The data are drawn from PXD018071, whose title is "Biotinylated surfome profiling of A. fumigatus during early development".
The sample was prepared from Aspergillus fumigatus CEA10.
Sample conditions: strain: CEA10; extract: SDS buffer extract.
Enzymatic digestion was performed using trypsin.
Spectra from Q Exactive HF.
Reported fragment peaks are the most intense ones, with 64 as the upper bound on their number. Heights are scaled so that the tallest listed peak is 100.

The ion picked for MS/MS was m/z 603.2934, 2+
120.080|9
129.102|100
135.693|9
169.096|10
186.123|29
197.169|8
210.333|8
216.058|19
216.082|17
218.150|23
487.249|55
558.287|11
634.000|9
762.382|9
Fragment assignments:
218.150  y2
487.249  y5
558.287  y6
762.382  y8
186.123  b2
129.102  y1-H2O
169.096  b2-NH3
120.080  immonium F
Candidates:
- GKEEGFAPGDAK (confidence 90%)
Mods: none
Elemental formula: C52H80N14O19
Precursor error: -0.1 ppm
Intensity explained: 78%
Source protein: Cytochrome c (KXV57_002530, A0A229YDK1)
Neutral mass: 1204.572 Da
Order not shown by the fragments: G1-K2, G5-F6, P8-D10, A11-K12